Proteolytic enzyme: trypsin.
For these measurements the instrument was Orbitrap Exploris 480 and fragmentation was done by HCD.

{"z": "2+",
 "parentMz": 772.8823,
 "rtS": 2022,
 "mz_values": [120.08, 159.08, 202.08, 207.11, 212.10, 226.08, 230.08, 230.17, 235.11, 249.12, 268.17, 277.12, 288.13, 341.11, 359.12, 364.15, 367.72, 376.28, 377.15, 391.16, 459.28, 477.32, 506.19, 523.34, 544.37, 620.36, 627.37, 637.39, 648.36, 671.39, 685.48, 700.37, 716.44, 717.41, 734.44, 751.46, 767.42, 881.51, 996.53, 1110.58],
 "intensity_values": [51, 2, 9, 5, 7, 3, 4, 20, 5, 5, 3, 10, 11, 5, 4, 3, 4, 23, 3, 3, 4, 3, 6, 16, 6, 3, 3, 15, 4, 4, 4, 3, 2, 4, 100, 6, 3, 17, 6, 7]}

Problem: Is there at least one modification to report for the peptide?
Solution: Yes, the peptide is modified: a TMT 6/10/11-plex tag on K11.

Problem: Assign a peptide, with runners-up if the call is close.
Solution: ASFENDFPNFK[TMT6plex]
Certainty: 99%
Could also be: none in contention

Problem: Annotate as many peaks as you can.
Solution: 734.44: y4, 120.08: immonium F, 376.28: y1, 230.17: intact tag, 881.51: y5, 523.34: y2, 637.39: y3, 288.13: b3-H2O, 277.12: FE internal, 1110.58: y7, 212.10: PN internal, 996.53: y6, 506.19: FEND internal, 341.11: END-H2O internal, 207.11: SF-CO internal, 249.12: FE-CO internal, 235.11: SF internal, 359.12: END internal, 230.08: ND internal, 717.41: y4-NH3, 364.15: SFE internal, 377.15: NDF internal, 391.16: FEN internal, 620.36: y3-NH3, 159.08: b2

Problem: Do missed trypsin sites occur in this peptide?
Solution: The peptide contains none.

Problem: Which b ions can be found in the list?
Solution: b2.

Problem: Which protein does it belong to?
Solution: GNAT family N-acetyltransferase (EU348_10545, A0A411DMJ9, Chryseobacterium indologenes), residues 331 to 341.

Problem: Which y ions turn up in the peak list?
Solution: y1, y2, y3, y4, y5, y6 and y7.